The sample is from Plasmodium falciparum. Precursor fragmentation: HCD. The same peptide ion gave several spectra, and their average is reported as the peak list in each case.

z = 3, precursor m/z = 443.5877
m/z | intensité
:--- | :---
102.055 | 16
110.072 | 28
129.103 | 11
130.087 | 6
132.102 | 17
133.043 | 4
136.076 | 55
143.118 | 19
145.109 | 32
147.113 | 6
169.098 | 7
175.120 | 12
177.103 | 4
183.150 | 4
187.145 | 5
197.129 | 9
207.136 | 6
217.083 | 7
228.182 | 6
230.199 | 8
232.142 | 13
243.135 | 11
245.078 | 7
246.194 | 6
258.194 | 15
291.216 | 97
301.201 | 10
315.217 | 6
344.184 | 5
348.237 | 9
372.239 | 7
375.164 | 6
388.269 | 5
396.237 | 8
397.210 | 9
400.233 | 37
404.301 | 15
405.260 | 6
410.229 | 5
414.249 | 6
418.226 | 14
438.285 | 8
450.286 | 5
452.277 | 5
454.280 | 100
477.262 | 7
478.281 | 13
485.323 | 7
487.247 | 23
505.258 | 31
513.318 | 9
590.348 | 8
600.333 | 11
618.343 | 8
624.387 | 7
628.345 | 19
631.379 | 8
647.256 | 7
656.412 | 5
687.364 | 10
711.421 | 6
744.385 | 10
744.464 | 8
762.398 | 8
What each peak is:
y1 291.216
y2 454.280
y4 624.387
y5 711.421
b1 258.194
b2 418.226
b3 505.258
b4 618.343
b6 762.398
b3-H2O 487.247
b4-H2O 600.333
b5-H2O 687.364
b6-H2O 744.385
a1 230.199
a3 477.262
a4 590.348
imm. C(cam) 133.043
imm. Y 136.076
tag ion 145.109
Possible identities:
* (itraq4)-IC(cam)SLSGIYK(itraq4) (prob. 99%)
Modifications: an iTRAQ 4-plex tag on the N-terminus, carbamidomethylation on C2 and an iTRAQ 4-plex tag on K9
Intensity explained: 51%
Order not shown by the fragments: none